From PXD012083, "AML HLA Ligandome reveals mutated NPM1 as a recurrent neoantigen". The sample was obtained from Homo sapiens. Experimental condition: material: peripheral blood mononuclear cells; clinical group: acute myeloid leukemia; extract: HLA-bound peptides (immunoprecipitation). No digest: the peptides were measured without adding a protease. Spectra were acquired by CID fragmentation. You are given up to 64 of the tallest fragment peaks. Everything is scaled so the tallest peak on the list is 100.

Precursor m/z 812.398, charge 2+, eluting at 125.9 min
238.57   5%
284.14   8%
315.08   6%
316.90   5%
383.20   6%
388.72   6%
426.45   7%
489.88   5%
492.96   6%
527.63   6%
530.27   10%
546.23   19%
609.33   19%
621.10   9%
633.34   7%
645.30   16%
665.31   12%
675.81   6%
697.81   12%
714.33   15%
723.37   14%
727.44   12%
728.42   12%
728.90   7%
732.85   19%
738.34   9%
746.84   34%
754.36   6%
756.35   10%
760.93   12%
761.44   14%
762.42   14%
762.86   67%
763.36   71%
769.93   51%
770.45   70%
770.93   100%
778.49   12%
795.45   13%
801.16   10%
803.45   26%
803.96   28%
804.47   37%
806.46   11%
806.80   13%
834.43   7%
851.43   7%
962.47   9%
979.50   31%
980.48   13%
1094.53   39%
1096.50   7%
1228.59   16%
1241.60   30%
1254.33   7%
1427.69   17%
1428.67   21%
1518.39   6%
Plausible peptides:
1. VPWFDQQNGRTYL [very high, 99%]
Mods: none; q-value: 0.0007; Protein match: Histone H1.10 (H1-10, Q92522); Precursor neutral mass: 1622.781 Da; Order not fixed by the main ion series: G9-R10
Assignments: y12++ isotope at 763.36 | y12++ at 762.86 | y9 at 1094.53 | b12++ at 746.84 | y8 at 979.50 | y10 at 1241.60 | y5 at 609.33 | PWFD internal at 546.23 | y11 at 1427.69 | b5 at 645.30 | b10 at 1228.59 | y11++ at 714.33 | y6 at 723.37 | b11++ at 665.31 | b6-NH3 at 756.35 | b4 at 530.27 | y8-NH3 at 962.47 | b12-NH3++ at 738.34 | y7-NH3 at 834.43 | y7 at 851.43 | y12-NH3++ at 754.36 | b3 at 383.20